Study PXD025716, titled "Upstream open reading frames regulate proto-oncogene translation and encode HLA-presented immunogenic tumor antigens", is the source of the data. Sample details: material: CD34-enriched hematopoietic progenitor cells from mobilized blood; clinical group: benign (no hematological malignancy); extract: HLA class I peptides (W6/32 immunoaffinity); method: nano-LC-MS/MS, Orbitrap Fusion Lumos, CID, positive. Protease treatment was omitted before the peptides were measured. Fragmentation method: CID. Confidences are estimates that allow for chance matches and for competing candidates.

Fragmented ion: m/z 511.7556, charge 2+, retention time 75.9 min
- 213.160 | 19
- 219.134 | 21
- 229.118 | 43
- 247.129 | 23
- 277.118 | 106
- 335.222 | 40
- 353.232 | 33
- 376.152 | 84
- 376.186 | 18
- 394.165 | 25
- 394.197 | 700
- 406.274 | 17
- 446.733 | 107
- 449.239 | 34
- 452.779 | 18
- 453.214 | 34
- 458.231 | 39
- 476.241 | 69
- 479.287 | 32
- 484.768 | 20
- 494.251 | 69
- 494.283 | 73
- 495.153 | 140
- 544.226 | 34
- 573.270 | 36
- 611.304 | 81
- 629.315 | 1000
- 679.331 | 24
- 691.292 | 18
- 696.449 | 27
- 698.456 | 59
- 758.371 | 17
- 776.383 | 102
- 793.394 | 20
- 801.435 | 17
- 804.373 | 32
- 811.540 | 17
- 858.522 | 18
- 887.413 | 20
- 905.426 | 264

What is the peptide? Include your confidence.
1) TIEDGIFEV - 99%

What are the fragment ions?
629.315 b6+ | 394.197 y3+ | 905.426 b8+ | 277.118 internal-FE | 776.383 b7+ | 611.304 b6-H2O+ | 229.118 y2-H2O+ | 679.331 y6+ | 247.129 y2+ | 887.413 b8-H2O+ | 376.186 y3-H2O+ | 758.371 b7-H2O+

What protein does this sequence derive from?
Heat shock-related 70 kDa protein 2 (HSPA2, P54652), residues 214 to 222 (shared; other genes: 1).

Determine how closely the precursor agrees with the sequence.
Error -0.1 ppm vs. calculated m/z 511.7557.